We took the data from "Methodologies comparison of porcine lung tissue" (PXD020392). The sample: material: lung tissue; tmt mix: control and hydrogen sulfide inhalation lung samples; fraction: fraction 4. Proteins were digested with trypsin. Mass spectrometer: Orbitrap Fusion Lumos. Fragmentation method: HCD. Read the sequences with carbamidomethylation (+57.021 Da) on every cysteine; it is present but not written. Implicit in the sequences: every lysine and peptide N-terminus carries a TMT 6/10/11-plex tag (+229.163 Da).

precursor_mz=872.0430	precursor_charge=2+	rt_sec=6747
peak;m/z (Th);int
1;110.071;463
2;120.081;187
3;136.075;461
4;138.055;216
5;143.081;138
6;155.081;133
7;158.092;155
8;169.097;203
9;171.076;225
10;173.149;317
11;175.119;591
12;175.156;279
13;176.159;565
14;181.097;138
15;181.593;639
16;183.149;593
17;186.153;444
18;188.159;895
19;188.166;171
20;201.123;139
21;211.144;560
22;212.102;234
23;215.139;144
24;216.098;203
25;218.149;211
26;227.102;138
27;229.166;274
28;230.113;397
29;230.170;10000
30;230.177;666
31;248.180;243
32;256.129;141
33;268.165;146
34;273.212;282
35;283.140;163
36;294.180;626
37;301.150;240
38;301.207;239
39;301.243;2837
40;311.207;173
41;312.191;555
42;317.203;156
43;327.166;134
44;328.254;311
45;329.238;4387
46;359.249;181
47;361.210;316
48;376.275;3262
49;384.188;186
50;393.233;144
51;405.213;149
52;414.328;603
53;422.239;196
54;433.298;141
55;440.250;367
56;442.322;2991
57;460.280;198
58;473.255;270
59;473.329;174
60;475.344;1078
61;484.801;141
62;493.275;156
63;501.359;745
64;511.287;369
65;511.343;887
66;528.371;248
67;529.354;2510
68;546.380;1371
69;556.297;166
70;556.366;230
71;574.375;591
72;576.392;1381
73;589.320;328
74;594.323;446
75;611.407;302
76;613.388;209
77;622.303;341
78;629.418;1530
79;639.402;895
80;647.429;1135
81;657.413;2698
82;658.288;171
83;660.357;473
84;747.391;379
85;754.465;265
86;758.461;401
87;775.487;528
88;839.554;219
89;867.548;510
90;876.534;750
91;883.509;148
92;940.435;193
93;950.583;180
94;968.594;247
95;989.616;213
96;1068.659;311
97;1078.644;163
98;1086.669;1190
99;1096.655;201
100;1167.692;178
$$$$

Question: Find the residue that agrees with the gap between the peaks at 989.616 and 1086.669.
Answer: The residue matching the gap of 97.053 is proline (P), residue mass 97.053.

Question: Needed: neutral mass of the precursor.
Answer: From (m/z − 1.00728) × 2 we get 1742.071 Da.

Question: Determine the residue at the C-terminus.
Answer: K, lysine.

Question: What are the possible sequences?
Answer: VLSQPLTQATVK
Certainty: very strong

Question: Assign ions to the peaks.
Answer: 183.149 [internal-PL-CO], 201.123 [internal-LS], 211.144 [internal-PL], 212.102 [internal-TQ-H2O], 215.139 [internal-LT], 216.098 [internal-SQ], 230.113 [internal-TQ], 230.170 [tag ion], 283.140 [internal-TQA-H2O], 294.180 [internal-PLT-H2O], 301.150 [internal-TQA], 301.243 [a1], 312.191 [internal-PLT], 329.238 [b1], 359.249 [y1-NH3], 376.275 [y1], 414.328 [a2], 440.250 [internal-QPLT], 442.322 [b2], 475.344 [y2], 501.359 [a3], 511.287 [internal-PLTQA], 511.343 [b3-H2O], 529.354 [b3], 576.392 [y3], 629.418 [y4-H2O], 639.402 [b4-H2O], 647.429 [y4], 657.413 [b4], 754.465 [b5], 758.461 [y5-NH3], 775.487 [y5], 839.554 [a6], 867.548 [b6], 876.534 [y6], 950.583 [b7-H2O], 968.594 [b7], 989.616 [y7], 1068.659 [y8-H2O], 1078.644 [b8-H2O], 1086.669 [y8], 1096.655 [b8], 1167.692 [b9]